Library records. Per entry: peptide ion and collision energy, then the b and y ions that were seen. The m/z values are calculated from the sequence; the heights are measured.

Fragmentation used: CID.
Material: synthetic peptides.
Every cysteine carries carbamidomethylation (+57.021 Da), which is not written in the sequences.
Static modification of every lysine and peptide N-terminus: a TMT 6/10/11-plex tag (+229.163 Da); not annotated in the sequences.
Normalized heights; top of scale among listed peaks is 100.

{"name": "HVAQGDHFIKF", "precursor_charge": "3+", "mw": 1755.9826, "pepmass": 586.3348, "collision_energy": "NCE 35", "ms2": [[333.200,1,"b4^2"],[367.229,7,"b1"],[392.252,1,"y4^2"],[419.224,5,"b6^2"],[460.781,34,"y5^2"],[466.298,11,"b2"],[487.754,100,"b7^2"],[518.295,3,"y6^2"],[523.344,53,"y2"],[537.335,35,"b3"],[546.806,8,"y7^2"],[561.288,59,"b8^2"],[617.830,27,"b9^2"],[636.428,68,"y3"],[646.353,7,"y9^2"],[665.393,8,"b4"],[695.888,5,"y10^2"],[722.415,5,"b5"],[783.497,46,"y4"],[796.459,3,"b10^2"],[837.442,47,"b6"],[920.556,4,"y5"],[974.501,3,"b7"],[1092.604,1,"y7"]]}

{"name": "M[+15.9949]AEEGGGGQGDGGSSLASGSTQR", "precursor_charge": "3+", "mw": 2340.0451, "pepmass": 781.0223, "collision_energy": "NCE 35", "ms2": [[303.178,5,"y2"],[377.206,5,"b1"],[404.225,19,"y3"],[410.220,3,"y8^2"],[448.243,5,"b2"],[453.736,3,"y9^2"],[491.257,24,"y4"],[525.762,3,"y11^2"],[548.279,54,"y5"],[554.273,3,"y12^2"],[577.285,19,"b3"],[611.787,5,"y13^2"],[635.311,69,"y6"],[640.297,27,"y14^2"],[704.327,17,"y15^2"],[706.328,71,"b4"],[732.837,19,"y16^2"],[761.348,14,"y17^2"],[763.349,100,"b5"],[789.859,3,"y18^2"],[818.370,25,"y19^2"],[819.432,17,"y8"],[820.371,17,"b6"],[877.392,12,"b7"],[882.891,5,"y20^2"],[906.464,19,"y9"],[934.414,7,"b8"],[947.412,3,"y21^2"],[982.931,2,"y22^2"],[993.496,8,"y10"],[1050.517,7,"y11"],[1062.472,24,"b9"],[1107.539,5,"y12"],[1119.494,7,"b10"],[1222.566,5,"y13"],[1234.521,7,"b11"],[1279.587,3,"y14"],[1291.542,2,"b12"],[1435.596,3,"b14"]]}

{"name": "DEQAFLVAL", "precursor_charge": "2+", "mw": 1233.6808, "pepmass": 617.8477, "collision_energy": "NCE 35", "ms2": [[203.139,14,"y2"],[302.207,29,"y3"],[820.404,43,"b5"],[933.488,100,"b6"],[1032.556,57,"b7"]]}

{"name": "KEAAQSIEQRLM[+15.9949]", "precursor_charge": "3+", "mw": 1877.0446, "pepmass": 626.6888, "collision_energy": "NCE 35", "ms2": [[358.739,50,"b2^2"],[394.258,38,"b3^2"],[429.776,38,"b4^2"],[493.805,88,"b5^2"],[537.321,50,"b6^2"],[563.297,63,"y4"],[581.798,25,"y10^2"],[593.863,63,"b7^2"],[658.385,100,"b8^2"],[692.340,25,"y5"],[722.414,25,"b9^2"],[805.424,12,"y6"],[858.545,12,"b4"],[892.456,25,"y7"]]}